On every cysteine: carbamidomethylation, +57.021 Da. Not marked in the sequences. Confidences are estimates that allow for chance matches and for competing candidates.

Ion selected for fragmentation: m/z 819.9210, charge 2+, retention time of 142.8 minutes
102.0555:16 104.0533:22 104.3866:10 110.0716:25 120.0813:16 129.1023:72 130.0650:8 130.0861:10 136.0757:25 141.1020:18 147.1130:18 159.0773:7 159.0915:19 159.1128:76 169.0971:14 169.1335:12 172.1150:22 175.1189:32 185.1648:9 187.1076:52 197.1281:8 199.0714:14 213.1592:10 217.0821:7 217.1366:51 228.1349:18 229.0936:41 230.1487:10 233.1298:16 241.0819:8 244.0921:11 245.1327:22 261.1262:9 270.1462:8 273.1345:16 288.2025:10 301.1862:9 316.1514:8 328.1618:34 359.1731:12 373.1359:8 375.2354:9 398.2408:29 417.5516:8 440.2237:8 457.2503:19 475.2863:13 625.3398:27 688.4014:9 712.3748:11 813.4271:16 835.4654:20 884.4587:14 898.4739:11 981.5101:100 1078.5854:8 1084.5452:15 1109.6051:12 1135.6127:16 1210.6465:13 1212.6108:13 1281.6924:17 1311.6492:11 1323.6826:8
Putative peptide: NNVVQWTGHLDSLR
How sure: 0.99
Calculated monoisotopic mass: 1637.8274 Da | Precursor error: +0.0 ppm | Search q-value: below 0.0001 | Species: Bordetella bronchiseptica | Residues the ladder does not order: T7-D11
Peak identities:
H immonium: 110.07
W immonium: 159.09
y1: 175.12
b2: 229.09
y2: 288.20
b3: 328.16
y3: 375.24
y8: 898.47
y9: 1084.55
y10: 1212.61
Apparently also in the isolation window: M(ox)LNWEEENIATKPATSPAPAGGR [z=3] - b2 261.13, y5 457.25, y7 625.34, y8 712.37, y10 884.46, y11 981.51, y12 1109.61, y13 1210.65, y14 1281.69

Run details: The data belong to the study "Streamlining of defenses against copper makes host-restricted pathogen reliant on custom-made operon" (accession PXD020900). This sample is of Bordetella bronchiseptica origin. Recorded for this sample: material: cells; medium: Stainer-Scholte medium. The digestion used trypsin. Mass spectrometer used: Q Exactive.